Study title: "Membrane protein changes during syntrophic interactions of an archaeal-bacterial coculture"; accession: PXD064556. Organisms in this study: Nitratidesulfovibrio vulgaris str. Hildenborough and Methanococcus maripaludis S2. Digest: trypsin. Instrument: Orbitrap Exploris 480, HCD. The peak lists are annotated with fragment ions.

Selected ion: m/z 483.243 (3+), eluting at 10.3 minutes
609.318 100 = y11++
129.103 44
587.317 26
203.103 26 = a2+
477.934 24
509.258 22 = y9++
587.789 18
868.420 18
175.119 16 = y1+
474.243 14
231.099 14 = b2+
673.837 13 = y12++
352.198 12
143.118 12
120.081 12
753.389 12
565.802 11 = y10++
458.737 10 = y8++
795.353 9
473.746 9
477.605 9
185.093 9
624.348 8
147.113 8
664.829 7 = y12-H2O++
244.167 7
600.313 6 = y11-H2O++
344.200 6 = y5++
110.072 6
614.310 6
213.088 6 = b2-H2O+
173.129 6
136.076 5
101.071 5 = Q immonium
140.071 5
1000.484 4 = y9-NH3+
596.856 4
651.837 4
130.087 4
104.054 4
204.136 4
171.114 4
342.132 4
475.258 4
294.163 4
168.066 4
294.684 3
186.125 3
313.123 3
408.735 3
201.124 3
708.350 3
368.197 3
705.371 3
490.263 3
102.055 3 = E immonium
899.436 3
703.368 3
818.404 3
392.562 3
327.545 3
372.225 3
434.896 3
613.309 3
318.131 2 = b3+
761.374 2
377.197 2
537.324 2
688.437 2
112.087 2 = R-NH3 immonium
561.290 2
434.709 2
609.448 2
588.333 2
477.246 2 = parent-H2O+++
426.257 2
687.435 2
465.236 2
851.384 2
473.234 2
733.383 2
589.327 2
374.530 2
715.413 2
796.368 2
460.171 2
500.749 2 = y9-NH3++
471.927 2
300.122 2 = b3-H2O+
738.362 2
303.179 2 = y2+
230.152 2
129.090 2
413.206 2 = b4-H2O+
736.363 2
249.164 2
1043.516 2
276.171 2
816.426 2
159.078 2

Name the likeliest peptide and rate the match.
TESLTGGDREVQR
Confidence: 99%
Not ruled out: none found